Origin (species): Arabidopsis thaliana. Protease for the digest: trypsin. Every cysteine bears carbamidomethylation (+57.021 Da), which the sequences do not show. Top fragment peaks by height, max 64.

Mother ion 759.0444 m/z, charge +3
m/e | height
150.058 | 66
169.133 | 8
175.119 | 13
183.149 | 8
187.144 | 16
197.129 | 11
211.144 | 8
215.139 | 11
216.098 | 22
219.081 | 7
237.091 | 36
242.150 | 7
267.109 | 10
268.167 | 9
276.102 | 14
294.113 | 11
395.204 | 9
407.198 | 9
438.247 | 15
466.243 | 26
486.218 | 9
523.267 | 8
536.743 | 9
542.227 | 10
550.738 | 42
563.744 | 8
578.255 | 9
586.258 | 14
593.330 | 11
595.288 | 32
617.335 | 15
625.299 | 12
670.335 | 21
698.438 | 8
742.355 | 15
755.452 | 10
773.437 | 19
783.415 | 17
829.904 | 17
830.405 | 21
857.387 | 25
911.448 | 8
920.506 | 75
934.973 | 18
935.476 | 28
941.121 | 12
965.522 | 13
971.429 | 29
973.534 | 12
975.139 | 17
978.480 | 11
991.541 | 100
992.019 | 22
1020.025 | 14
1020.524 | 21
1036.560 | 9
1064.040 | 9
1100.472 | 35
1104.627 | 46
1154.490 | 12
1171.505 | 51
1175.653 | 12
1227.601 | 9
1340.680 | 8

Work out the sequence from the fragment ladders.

Precursor m/z 759.0444, charge 3+, neutral mass 2274.111 Da.

From a start of water plus a proton (19.018), the y ions read from the C-terminal end:
y1 150.058: +131.040 = M
y2 237.091: +87.033 = S
y3 294.113: +57.022 = G
y4 407.198: +113.085 = L/I
y6 617.335: +210.137 = a mass that would fit L/I + P
y7 773.437: +156.102 = R
y8 920.506: +147.069 = F
y9 991.541: +71.035 = A
y10 1104.627: +113.086 = L/I
Whole peptide (MH+) minus the last y ion: 1170.49 = a gap of unknown composition

b ions read from the N-terminal end; the starting point is a proton (1.007):
b2 216.098: +215.091 = a mass that would fit N + T, or Q + S
b4 466.243: +250.145 = a mass that would fit H + L/I
b5 595.288: +129.045 = E
b6 742.355: +147.067 = F
b7 857.387: +115.032 = D
b8 971.429: +114.042 = N
b9 1100.472: +129.043 = E
b10 1171.505: +71.033 = A

Together the steps give (215.091 Da)(250.145 Da)EFDNEALAFR(210.137 Da)LGSM, with each open stretch written as its mass. L = Leu or Ile.

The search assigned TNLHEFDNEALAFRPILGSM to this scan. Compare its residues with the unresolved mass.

TN weighs 215.091, for the gap of 215.091.
LH weighs 250.143, for the gap of 250.145.
PI weighs 210.137, for the gap of 210.137.
Peptide mass: 2274.110 Da (calculated).

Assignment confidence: confident, 99%
Peaks accounted for: 150.058 -> y1+, 183.149 -> internal-PI-CO, 211.144 -> internal-PI, 216.098 -> b2+, 219.081 -> y2-H2O+, 237.091 -> y2+, 267.109 -> internal-HE, 276.102 -> y3-H2O+, 294.113 -> y3+, 407.198 -> y4+, 438.247 -> a4+, 466.243 -> b4+, 486.218 -> b8++, 542.227 -> b9-NH3++, 550.738 -> b9++, 578.255 -> b5-NH3+, 586.258 -> b10++, 595.288 -> b5+, 617.335 -> y6+, 742.355 -> b6+, 773.437 -> y7+, 829.904 -> b14++, 830.405 -> b14++ M+1, 857.387 -> b7+, 920.506 -> y8+, 934.973 -> b16++, 935.476 -> b16++ M+1, 971.429 -> b8+, 973.534 -> y9-H2O+, 991.541 -> y9+, 1020.025 -> b18++, 1020.524 -> b18++ M+1, 1100.472 -> b9+, 1104.627 -> y10+, 1154.490 -> b10-NH3+, 1171.505 -> b10+